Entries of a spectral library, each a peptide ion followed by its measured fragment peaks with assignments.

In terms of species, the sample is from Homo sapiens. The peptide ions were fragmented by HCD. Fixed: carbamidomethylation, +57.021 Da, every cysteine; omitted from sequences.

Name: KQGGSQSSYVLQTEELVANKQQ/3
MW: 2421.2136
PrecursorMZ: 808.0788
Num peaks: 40
101.071 129 immonium Q
123.080 130
129.102 999
130.050 480 y1-NH3
136.075 434 immonium Y
147.076 405 y1
178.054 106
213.087 128
226.117 88
230.111 95 int(QT)
240.134 95 b2-NH3
242.149 131 int(LQ)
243.144 165 int(NK)
257.122 148 y2-H2O
258.105 212 y2-NH3
275.134 128 y2
341.216 98 int(VLQ)
360.140 305 int(TEE)
371.202 142 b4
386.204 84 y3-NH3
403.231 158 y3
473.218 102
509.823 83
517.271 344 y4
568.293 87 b11++
580.578 82
586.287 92 b6
588.308 464 y5
648.990 93
674.331 134 b13-NH3++
683.853 104
687.375 374 y6
760.354 113 b8
785.876 368
923.419 501 b9
1022.487 716 b10
1024.484 103
1135.561 323 b11
1159.563 218
1796.098 90
Estimated confidence: 99%